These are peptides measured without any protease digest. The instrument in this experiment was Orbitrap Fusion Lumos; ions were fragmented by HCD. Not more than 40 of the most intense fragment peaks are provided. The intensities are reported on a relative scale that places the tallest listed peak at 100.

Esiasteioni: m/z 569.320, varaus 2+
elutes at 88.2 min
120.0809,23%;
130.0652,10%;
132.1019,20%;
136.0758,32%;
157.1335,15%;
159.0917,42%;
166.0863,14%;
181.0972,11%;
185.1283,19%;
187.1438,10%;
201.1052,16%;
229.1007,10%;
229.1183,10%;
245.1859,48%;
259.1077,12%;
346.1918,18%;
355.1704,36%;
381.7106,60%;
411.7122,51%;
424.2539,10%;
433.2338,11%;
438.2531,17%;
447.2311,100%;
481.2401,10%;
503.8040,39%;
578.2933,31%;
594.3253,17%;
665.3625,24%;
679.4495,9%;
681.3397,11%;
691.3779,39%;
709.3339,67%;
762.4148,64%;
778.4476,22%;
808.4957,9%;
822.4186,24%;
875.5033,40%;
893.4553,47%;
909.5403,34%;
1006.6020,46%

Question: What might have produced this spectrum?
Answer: MPTELHIALL
Estimated confidence: 99%

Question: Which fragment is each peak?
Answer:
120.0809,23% [unassigned];
130.0652,10% [unassigned];
132.1019,20% [y1];
136.0758,32% [unassigned];
157.1335,15% [internal IA-CO];
159.0917,42% [unassigned];
166.0863,14% [unassigned];
181.0972,11% [unassigned];
185.1283,19% [internal IA];
187.1438,10% [unassigned];
201.1052,16% [a2];
229.1007,10% [b2];
229.1183,10% [unassigned];
245.1859,48% [y2];
259.1077,12% [unassigned];
346.1918,18% [unassigned];
355.1704,36% [b6++];
381.7106,60% [unassigned];
411.7122,51% [b7++];
424.2539,10% [unassigned];
433.2338,11% [unassigned];
438.2531,17% [unassigned];
447.2311,100% [b8++];
481.2401,10% [internal TELH];
503.8040,39% [y9++];
578.2933,31% [internal PTELH];
594.3253,17% [unassigned];
665.3625,24% [unassigned];
679.4495,9% [y6];
681.3397,11% [a6];
691.3779,39% [internal PTELHI];
709.3339,67% [b6];
762.4148,64% [unassigned];
778.4476,22% [unassigned];
808.4957,9% [y7];
822.4186,24% [b7];
875.5033,40% [unassigned];
893.4553,47% [b8];
909.5403,34% [y8];
1006.6020,46% [y9]

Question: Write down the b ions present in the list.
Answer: b2, b6, b7 and b8.

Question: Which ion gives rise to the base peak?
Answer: mz=447.2311; ion=b8++; description=the first 8 residues (MPTELHIA), charge 2+